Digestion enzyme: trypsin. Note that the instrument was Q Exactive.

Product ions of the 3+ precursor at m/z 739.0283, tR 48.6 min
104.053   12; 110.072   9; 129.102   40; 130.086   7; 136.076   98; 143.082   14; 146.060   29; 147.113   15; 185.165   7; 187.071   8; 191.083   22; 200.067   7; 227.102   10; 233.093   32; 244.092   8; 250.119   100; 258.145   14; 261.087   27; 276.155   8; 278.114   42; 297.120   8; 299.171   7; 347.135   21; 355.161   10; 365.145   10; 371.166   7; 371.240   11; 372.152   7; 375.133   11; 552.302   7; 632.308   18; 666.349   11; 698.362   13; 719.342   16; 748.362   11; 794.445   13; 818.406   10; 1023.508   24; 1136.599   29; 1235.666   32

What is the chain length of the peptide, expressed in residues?
20 residues long.

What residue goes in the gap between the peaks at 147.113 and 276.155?
The interval measures 129.042 and matches glutamate (E), residue mass 129.043.

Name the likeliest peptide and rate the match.
NYSMGEGGAIVINDKNYIEK (very strong)

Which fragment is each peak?
104.053  immonium M
129.102  y(1)-H2O
130.086  y(1)-NH3
136.076  immonium Y
147.113  y(1)
187.071  internal GE
244.092  internal GEG
250.119  a(2)
258.145  y(2)-H2O
261.087  b(2)-NH3
276.155  y(2)
278.114  b(2)
299.171  internal GGAI
347.135  b(3)-H2O
365.145  b(3)
375.133  internal MGEG
552.302  y(4)
666.349  y(5)
794.445  y(6)
1023.508  y(8)
1136.599  y(9)
1235.666  y(10)
Probably mixed in: GKIDFHPETGTLVVSPEQMK (3+, m/z 738.38): y(5) 632.308, b(6) 698.362, y(6) 719.342, y(7) 818.406